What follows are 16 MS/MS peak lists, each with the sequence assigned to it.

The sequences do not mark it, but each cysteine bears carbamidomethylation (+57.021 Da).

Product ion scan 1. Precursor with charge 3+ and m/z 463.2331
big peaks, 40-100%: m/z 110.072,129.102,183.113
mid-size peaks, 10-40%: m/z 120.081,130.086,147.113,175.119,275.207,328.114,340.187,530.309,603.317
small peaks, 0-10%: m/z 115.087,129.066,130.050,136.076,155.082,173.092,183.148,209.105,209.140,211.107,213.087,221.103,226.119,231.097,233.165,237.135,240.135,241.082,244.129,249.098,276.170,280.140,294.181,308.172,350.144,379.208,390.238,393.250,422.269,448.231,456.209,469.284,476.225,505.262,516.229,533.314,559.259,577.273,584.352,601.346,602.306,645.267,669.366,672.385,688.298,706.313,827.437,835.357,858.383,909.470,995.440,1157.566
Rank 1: KEEEEAAAHVFK
Match probability: 0.99
Cleavages seen: 8 of 11 | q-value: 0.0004 | Measured neutral mass: 1386.677 Da
Peak assignments: 147.113 = y1, 294.181 = y2, 393.250 = y3, 530.309 = y4, 601.346 = y5, 672.385 = y6, 516.229 = b4, 645.267 = b5, 858.383 = b8, 995.440 = b9, 129.102 = y1-H2O, 130.086 = y1-NH3, 276.170 = y2-H2O, 240.135 = b2-H2O, 350.144 = b6-NH3^2+, 280.140 = internal-AAH, 308.172 = internal-AHV, 379.208 = internal-AAHV, 110.072 = immonium H, 120.081 = immonium F

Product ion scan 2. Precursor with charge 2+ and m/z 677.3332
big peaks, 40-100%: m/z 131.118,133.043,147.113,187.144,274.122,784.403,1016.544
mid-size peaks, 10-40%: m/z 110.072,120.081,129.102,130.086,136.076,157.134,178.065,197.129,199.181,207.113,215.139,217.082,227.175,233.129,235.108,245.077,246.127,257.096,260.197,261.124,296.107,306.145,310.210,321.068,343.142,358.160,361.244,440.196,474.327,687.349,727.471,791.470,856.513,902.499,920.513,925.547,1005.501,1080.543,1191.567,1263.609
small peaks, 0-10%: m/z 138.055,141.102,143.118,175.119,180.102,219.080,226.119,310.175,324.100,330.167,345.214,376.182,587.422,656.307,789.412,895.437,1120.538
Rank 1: LCCEGM[+15.9949]LLTLK
Match probability: 0.99
Cleavages seen: 7 of 10 | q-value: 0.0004 | Measured neutral mass: 1352.652 Da
Peak assignments: 147.113 = y1, 260.197 = y2, 361.244 = y3, 474.327 = y4, 791.470 = y7, 920.513 = y8, 1080.543 = y9, 274.122 = b2, 129.102 = y1-H2O, 130.086 = y1-NH3, 727.471 = y7-CH4SO, 856.513 = y8-CH4SO, 902.499 = y8-H2O, 1016.544 = y9-CH4SO, 246.127 = a2, 133.043 = immonium C(cam)

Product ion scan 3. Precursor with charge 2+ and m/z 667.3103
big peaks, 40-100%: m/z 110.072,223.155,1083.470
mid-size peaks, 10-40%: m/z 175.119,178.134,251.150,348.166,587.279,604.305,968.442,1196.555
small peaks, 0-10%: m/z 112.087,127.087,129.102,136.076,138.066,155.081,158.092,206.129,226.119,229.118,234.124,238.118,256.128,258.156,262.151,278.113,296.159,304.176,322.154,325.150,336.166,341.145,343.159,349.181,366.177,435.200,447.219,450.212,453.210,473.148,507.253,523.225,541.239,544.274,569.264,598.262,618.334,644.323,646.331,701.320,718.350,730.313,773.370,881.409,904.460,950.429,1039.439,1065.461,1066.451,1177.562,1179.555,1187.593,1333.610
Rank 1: HIDSYNPGTSSR
Match probability: 0.99
Cleavages seen: 10 of 11 | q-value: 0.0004 | Measured neutral mass: 1332.606 Da
Peak assignments: 175.119 = y1, 262.151 = y2, 349.181 = y3, 507.253 = y5, 604.305 = y6, 718.350 = y7, 881.409 = y8, 968.442 = y9, 1083.470 = y10, 1196.555 = y11, 251.150 = b2, 366.177 = b3, 453.210 = b4, 730.313 = b6, 158.092 = y1-NH3, 587.279 = y6-NH3, 701.320 = y7-NH3, 950.429 = y9-H2O, 1065.461 = y10-H2O, 1066.451 = y10-NH3, 348.166 = b3-H2O, 435.200 = b4-H2O, 598.262 = b5-H2O, 223.155 = a2, 1333.610 = prec, 127.087 = internal-PG-CO, 155.081 = internal-PG, 229.118 = internal-ID, 238.118 = internal-PGT-H2O, 256.128 = internal-PGT, 278.113 = internal-YN, 343.159 = internal-PGTS, 110.072 = immonium H, 112.087 = immonium R-NH3, 136.076 = immonium Y

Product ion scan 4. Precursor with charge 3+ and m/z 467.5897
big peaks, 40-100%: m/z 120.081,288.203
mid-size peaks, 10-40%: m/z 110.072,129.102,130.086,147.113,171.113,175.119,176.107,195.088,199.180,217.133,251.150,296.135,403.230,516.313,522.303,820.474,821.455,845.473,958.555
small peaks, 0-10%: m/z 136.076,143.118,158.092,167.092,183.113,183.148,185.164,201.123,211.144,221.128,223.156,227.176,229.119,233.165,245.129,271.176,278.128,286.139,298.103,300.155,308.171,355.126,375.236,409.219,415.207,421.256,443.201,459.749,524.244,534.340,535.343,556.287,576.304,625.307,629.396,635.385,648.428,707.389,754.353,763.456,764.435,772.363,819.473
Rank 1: FTGHLSEILDLR
Match probability: 0.99
Cleavages seen: 7 of 11 | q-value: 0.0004 | Protein match: Angio-associated migratory cell protein (LOC118273124, A0A2H1WXL3) | Position in protein: 364-375 | Protein's organism: Spodoptera frugiperda | Measured neutral mass: 1399.747 Da
Peak assignments: 175.119 = y1, 288.203 = y2, 403.230 = y3, 516.313 = y4, 629.396 = y5, 845.473 = y7, 958.555 = y8, 443.201 = b4, 556.287 = b5, 772.363 = b7, 158.092 = y1-NH3, 271.176 = y2-NH3, 625.307 = b6-H2O, 754.353 = b7-H2O, 221.128 = a2, 415.207 = a4, 167.092 = internal-GH-CO, 183.113 = internal-LS-H2O, 195.088 = internal-GH, 199.180 = internal-IL-CO, 201.123 = internal-LS, 223.156 = internal-HL-CO, 227.176 = internal-IL, 229.119 = internal-LD, 251.150 = internal-HL, 296.135 = internal-TGH, 308.171 = internal-GHL, 409.219 = internal-TGHL, 110.072 = immonium H, 120.081 = immonium F

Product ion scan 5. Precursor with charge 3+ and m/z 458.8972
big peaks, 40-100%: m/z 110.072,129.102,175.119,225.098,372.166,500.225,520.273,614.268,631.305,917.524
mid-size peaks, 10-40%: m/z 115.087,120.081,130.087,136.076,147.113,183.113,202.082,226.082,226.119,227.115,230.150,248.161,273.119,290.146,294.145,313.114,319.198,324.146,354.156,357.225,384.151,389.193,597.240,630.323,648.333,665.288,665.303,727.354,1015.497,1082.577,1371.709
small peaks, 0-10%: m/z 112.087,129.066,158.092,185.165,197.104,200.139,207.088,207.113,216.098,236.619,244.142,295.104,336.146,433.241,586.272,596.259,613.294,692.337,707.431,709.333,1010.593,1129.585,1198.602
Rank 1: HSFQNLQSNATK
Match probability: 0.99
Cleavages seen: 10 of 11 | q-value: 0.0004 | Measured neutral mass: 1373.670 Da
Peak assignments: 147.113 = y1, 248.161 = y2, 319.198 = y3, 433.241 = y4, 520.273 = y5, 648.333 = y6, 225.098 = b2, 372.166 = b3, 500.225 = b4, 614.268 = b5, 727.354 = b6, 129.102 = y1-H2O, 130.087 = y1-NH3, 230.150 = y2-H2O, 630.323 = y6-H2O, 631.305 = y6-NH3, 207.088 = b2-H2O, 354.156 = b3-H2O, 596.259 = b5-H2O, 597.240 = b5-NH3, 197.104 = a2, 586.272 = a5, 202.082 = internal-SN, 216.098 = internal-QS, 273.119 = internal-SNA, 110.072 = immonium H, 120.081 = immonium F

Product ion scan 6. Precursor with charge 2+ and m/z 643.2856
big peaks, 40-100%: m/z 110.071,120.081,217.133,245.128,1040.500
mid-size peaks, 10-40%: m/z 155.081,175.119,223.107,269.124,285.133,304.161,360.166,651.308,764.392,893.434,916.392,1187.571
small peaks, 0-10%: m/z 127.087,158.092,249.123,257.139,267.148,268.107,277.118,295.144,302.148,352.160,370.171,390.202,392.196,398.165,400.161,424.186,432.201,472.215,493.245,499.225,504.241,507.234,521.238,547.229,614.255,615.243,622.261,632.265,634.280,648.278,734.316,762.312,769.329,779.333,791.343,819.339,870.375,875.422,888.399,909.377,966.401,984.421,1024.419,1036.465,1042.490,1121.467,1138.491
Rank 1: FPGNTFDFHFG
Match probability: 0.99
Cleavages seen: 9 of 10 | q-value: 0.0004 | Protein match: DnaJ homolog subfamily C member 7 (SFRICE000738.2, A0A2H1WDK6) | Position in protein: 482-492 | Protein's organism: Spodoptera frugiperda | Measured neutral mass: 1284.557 Da
Peak assignments: 223.107 = y2, 360.166 = y3, 507.234 = y4, 622.261 = y5, 769.329 = y6, 870.375 = y7, 984.421 = y8, 1138.491 = y10, 245.128 = b2, 302.148 = b3, 779.333 = b7, 966.401 = y8-H2O, 1024.419 = y9-NH3, 1121.467 = y10-NH3, 499.225 = b5-H2O, 762.312 = b7-NH3, 909.377 = b8-NH3, 217.133 = a2, 634.280 = prec-H2O^2+, 127.087 = internal-PG-CO, 155.081 = internal-PG, 249.123 = internal-TF, 257.139 = internal-FH-CO, 269.124 = internal-PGN, 285.133 = internal-FH, 370.171 = internal-PGNT, 400.161 = internal-DFH, 432.201 = internal-FHF, 547.229 = internal-FDFH, 632.265 = internal-PGNTFD, 110.071 = immonium H, 120.081 = immonium F

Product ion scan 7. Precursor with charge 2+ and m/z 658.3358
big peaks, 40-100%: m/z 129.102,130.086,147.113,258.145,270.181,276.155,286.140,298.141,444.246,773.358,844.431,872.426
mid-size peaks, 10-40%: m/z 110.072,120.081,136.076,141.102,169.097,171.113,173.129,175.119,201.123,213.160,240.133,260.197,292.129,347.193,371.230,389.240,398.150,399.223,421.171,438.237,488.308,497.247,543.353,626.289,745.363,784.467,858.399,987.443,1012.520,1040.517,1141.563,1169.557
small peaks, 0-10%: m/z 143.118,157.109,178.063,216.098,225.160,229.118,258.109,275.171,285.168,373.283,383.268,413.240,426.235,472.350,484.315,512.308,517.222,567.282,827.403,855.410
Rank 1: RQPDEFVPAEK
Match probability: 0.99
Cleavages seen: 8 of 10 | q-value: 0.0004 | Measured neutral mass: 1314.657 Da
Peak assignments: 147.113 = y1, 276.155 = y2, 347.193 = y3, 444.246 = y4, 285.168 = b2, 497.247 = b4, 626.289 = b5, 773.358 = b6, 872.426 = b7, 1040.517 = b9, 1169.557 = b10, 129.102 = y1-H2O, 130.086 = y1-NH3, 258.145 = y2-H2O, 426.235 = y4-H2O, 1141.563 = y10-H2O, 745.363 = a6, 844.431 = a7, 1012.520 = a9, 141.102 = internal-PA-CO, 169.097 = internal-PA, 298.141 = internal-PAE, 120.081 = immonium F

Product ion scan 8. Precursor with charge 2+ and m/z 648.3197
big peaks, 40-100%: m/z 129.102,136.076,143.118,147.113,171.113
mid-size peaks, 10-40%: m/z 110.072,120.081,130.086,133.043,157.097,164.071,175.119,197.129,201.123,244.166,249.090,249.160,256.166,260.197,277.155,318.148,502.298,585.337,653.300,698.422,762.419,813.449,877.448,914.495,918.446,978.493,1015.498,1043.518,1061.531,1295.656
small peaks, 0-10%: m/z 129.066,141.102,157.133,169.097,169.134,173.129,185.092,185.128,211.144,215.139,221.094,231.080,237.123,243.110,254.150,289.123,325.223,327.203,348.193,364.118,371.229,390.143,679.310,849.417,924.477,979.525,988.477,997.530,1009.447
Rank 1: GIM[+15.9949]TDIM[+15.9949]NQLK
Match probability: 0.99
Cleavages seen: 7 of 10 | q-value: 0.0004 | Protein match: SFRICE_035941 (SFRICE_035941, A0A2H1X3H1) | Position in protein: 446-456 | Protein's organism: Spodoptera frugiperda | Measured neutral mass: 1294.625 Da
Peak assignments: 147.113 = y1, 260.197 = y2, 502.298 = y4, 762.419 = y6, 877.448 = y7, 978.493 = y8, 171.113 = b2, 318.148 = b3, 129.102 = y1-H2O, 130.086 = y1-NH3, 371.229 = y3-NH3, 585.337 = y5-CH4SO, 698.422 = y6-CH4SO, 813.449 = y7-CH4SO, 914.495 = y8-CH4SO, 1061.531 = y9-CH4SO, 254.150 = b3-CH4SO, 143.118 = a2, 364.118 = internal-M[+15.9949]TD, 390.143 = internal-M[+15.9949]NQ

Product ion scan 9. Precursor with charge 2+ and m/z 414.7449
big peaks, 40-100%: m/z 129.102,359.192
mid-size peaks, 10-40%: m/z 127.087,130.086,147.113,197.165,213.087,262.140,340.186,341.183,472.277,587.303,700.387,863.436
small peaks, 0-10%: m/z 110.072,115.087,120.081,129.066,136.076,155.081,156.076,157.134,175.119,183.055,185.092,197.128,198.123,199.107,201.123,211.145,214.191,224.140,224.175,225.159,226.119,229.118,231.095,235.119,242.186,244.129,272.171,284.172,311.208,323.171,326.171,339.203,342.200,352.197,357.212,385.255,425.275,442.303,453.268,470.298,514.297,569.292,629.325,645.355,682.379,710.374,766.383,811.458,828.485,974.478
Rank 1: KLDIPDK
Match probability: 0.99
Cleavages seen: 6 of 6 | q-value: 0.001 | Measured neutral mass: 827.475 Da
Peak assignments: 147.113 = y1, 262.140 = y2, 359.192 = y3, 472.277 = y4, 587.303 = y5, 700.387 = y6, 242.186 = b2, 357.212 = b3, 470.298 = b4, 682.379 = b6, 129.102 = y1-H2O, 130.086 = y1-NH3, 244.129 = y2-H2O, 341.183 = y3-H2O, 569.292 = y5-H2O, 224.175 = b2-H2O, 225.159 = b2-NH3, 339.203 = b3-H2O, 340.186 = b3-NH3, 453.268 = b4-NH3, 214.191 = a2, 442.303 = a4, 828.485 = prec, 185.092 = internal-PD-CO, 201.123 = internal-LD-CO, 211.145 = internal-IP, 213.087 = internal-PD, 229.118 = internal-LD, 326.171 = internal-DIP, 342.200 = internal-LDI

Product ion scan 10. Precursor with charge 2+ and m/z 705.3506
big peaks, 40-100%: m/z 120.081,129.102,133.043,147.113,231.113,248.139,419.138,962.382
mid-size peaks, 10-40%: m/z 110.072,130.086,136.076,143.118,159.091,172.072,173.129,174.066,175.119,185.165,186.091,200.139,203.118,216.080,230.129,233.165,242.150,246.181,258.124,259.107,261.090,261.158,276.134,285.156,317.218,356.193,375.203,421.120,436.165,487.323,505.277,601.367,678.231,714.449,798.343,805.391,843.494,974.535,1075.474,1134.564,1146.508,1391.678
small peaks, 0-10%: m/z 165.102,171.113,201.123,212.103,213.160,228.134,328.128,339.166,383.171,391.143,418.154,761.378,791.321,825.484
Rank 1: QFCMELNGLAVK
Match probability: 0.99
Cleavages seen: 9 of 11 | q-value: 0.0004 | Measured neutral mass: 1408.687 Da
Peak assignments: 147.113 = y1, 246.181 = y2, 317.218 = y3, 487.323 = y5, 601.367 = y6, 714.449 = y7, 843.494 = y8, 974.535 = y9, 1134.564 = y10, 276.134 = b2, 436.165 = b3, 129.102 = y1-H2O, 130.086 = y1-NH3, 825.484 = y8-H2O, 258.124 = b2-H2O, 259.107 = b2-NH3, 418.154 = b3-H2O, 419.138 = b3-NH3, 678.231 = b5-H2O, 791.321 = b6-H2O, 962.382 = b8-H2O, 1075.474 = b9-H2O, 1146.508 = b10-H2O, 248.139 = a2, 143.118 = internal-GL-CO, 171.113 = internal-GL, 172.072 = internal-NG, 200.139 = internal-LN-CO, 228.134 = internal-LN, 242.150 = internal-GLA, 261.090 = internal-ME, 285.156 = internal-LNG, 356.193 = internal-NGLA, 421.120 = internal-CME, 120.081 = immonium F, 133.043 = immonium C(cam)

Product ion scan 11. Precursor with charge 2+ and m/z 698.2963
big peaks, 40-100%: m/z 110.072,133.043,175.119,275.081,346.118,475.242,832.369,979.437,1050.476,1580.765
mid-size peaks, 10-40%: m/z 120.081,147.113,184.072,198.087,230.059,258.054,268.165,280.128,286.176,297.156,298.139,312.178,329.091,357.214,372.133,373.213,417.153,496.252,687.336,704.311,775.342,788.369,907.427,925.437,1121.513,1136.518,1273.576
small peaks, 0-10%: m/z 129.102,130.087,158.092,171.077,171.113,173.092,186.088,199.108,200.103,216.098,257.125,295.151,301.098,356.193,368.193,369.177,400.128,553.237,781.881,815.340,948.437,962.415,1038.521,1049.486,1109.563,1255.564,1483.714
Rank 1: CNAAFGANDYHR
Match probability: 0.99
Cleavages seen: 9 of 11 | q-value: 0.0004 | Measured neutral mass: 1394.578 Da
Peak assignments: 175.119 = y1, 312.178 = y2, 475.242 = y3, 704.311 = y5, 775.342 = y6, 832.369 = y7, 979.437 = y8, 1050.476 = y9, 1121.513 = y10, 275.081 = b2, 346.118 = b3, 417.153 = b4, 158.092 = y1-NH3, 295.151 = y2-NH3, 815.340 = y7-NH3, 962.415 = y8-NH3, 258.054 = b2-NH3, 329.091 = b3-NH3, 400.128 = b4-NH3, 133.043 = a1, 186.088 = internal-NA, 257.125 = internal-NAA, 110.072 = immonium H, 120.081 = immonium F

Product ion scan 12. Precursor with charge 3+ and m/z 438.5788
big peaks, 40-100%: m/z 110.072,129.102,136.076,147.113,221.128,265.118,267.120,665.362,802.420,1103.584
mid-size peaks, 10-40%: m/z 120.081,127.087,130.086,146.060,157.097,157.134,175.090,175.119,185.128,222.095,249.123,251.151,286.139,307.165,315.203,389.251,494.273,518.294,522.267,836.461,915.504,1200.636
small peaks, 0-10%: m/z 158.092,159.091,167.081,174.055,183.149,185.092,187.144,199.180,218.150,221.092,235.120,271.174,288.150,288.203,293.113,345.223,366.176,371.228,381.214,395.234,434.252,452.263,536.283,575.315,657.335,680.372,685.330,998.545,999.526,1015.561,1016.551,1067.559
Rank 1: IPSTLHFETIR
Match probability: 0.99
Cleavages seen: 10 of 10 | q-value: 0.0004 | Measured neutral mass: 1312.715 Da
Peak assignments: 175.119 = y1, 288.203 = y2, 389.251 = y3, 518.294 = y4, 665.362 = y5, 802.420 = y6, 915.504 = y7, 1016.551 = y8, 1103.584 = y9, 1200.636 = y10, 158.092 = y1-NH3, 271.174 = y2-NH3, 998.545 = y8-H2O, 999.526 = y8-NH3, 381.214 = b4-H2O, 183.149 = a2, 286.139 = internal-PST, 536.283 = internal-PSTLH, 110.072 = immonium H, 120.081 = immonium F

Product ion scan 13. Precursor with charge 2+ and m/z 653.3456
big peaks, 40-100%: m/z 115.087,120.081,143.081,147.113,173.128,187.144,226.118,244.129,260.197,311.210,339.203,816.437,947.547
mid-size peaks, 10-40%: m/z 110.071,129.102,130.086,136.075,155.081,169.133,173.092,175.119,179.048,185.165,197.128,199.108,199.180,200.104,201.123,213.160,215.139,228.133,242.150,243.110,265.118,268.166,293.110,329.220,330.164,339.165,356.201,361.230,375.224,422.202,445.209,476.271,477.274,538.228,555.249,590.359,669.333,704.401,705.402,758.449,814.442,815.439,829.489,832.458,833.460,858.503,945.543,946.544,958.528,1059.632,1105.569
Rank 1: SISCDTLAGLLR
Match probability: 0.90
Cleavages seen: 3 of 11 | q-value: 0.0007 | Measured neutral mass: 1304.677 Da
Peak assignments: 175.119 = y1, 858.503 = y8, 1105.569 = y10, 201.123 = b2, 173.128 = a2

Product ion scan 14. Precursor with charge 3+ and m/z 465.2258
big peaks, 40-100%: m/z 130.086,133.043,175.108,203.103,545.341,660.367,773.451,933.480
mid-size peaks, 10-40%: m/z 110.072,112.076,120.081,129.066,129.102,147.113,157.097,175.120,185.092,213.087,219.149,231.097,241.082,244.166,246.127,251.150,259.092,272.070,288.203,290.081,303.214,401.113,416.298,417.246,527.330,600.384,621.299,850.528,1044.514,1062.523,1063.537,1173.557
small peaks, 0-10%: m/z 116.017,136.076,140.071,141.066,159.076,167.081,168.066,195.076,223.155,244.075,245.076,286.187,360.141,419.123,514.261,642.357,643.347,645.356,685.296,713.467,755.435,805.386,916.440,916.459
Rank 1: TTEECIDELRK
Match probability: 0.99
Cleavages seen: 9 of 10 | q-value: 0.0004 | Protein match: Peroxisomal membrane protein PEX14 (LOC118269224, A0A2H1VVV1) | Position in protein: 121-131 | Protein's organism: Spodoptera frugiperda | Measured neutral mass: 1392.656 Da
Peak assignments: 147.113 = y1, 303.214 = y2, 416.298 = y3, 545.341 = y4, 660.367 = y5, 773.451 = y6, 933.480 = y7, 1062.523 = y8, 203.103 = b2, 129.102 = y1-H2O, 130.086 = y1-NH3, 286.187 = y2-NH3, 527.330 = y4-H2O, 642.357 = y5-H2O, 643.347 = y5-NH3, 755.435 = y6-H2O, 916.459 = y7-NH3, 1044.514 = y8-H2O, 1173.557 = y9-H2O, 185.092 = b2-H2O, 175.108 = a2, 213.087 = internal-TE-H2O, 231.097 = internal-TE, 241.082 = internal-EE-H2O, 245.076 = internal-DE, 259.092 = internal-EE, 272.070 = internal-EC-H2O, 290.081 = internal-EC, 360.141 = internal-TEE, 401.113 = internal-EEC-H2O, 419.123 = internal-EEC, 514.261 = internal-DELR, 133.043 = immonium C(cam)

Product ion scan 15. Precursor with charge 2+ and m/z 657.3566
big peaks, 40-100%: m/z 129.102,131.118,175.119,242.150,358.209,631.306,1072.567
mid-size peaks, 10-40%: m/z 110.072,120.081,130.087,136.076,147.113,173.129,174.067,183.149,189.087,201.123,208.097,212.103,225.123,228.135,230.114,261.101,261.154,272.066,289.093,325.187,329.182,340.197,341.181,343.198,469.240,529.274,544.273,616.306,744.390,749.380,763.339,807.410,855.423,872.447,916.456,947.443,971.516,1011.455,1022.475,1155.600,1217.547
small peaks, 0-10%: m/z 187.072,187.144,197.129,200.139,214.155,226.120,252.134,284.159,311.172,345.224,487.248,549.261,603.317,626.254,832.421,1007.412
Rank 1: IQTVQLSGEPNK
Match probability: 0.99
Cleavages seen: 10 of 11 | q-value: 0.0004 | Measured neutral mass: 1312.699 Da
Peak assignments: 147.113 = y1, 261.154 = y2, 358.209 = y3, 487.248 = y4, 544.273 = y5, 631.306 = y6, 744.390 = y7, 872.447 = y8, 971.516 = y9, 1072.567 = y10, 242.150 = b2, 343.198 = b3, 129.102 = y1-H2O, 130.087 = y1-NH3, 340.197 = y3-H2O, 341.181 = y3-NH3, 469.240 = y4-H2O, 855.423 = y8-NH3, 225.123 = b2-NH3, 325.187 = b3-H2O, 214.155 = a2, 173.129 = internal-TV-CO, 187.072 = internal-GE, 200.139 = internal-VQ-CO, 201.123 = internal-TV, 212.103 = internal-PN, 228.135 = internal-VQ, 230.114 = internal-QT, 311.172 = internal-QTV-H2O, 329.182 = internal-QTV

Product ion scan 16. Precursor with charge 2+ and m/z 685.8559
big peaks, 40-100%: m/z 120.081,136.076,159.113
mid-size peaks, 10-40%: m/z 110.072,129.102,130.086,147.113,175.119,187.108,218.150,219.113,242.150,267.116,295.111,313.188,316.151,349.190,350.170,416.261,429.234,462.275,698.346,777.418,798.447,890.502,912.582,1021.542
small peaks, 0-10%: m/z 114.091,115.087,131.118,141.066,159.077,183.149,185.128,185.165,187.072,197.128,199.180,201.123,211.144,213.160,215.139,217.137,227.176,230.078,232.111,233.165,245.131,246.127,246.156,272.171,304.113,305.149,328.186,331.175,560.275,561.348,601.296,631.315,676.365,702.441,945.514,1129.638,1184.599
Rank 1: SVYMITDVLMAK
Match probability: 0.99
Cleavages seen: 10 of 11 | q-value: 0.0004 | Measured neutral mass: 1369.697 Da
Peak assignments: 147.113 = y1, 218.150 = y2, 349.190 = y3, 462.275 = y4, 561.348 = y5, 676.365 = y6, 777.418 = y7, 890.502 = y8, 1021.542 = y9, 1184.599 = y10, 187.108 = b2, 350.170 = b3, 129.102 = y1-H2O, 130.086 = y1-NH3, 201.123 = y2-NH3, 159.113 = a2, 185.165 = internal-VL-CO, 197.128 = internal-IT-H2O, 213.160 = internal-VL, 215.139 = internal-IT, 217.137 = internal-MI-CO, 245.131 = internal-MI, 267.116 = internal-YM-CO, 295.111 = internal-YM, 316.151 = internal-TDV, 328.186 = internal-DVL, 429.234 = internal-ITDV, 136.076 = immonium Y

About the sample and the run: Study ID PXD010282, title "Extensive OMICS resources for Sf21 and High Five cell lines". The study's record names Spodoptera frugiperda and Trichoplusia ni. Cleavage enzyme: trypsin. Processing: isotope clusters collapsed and converted to charge 1; other peaks left as measured.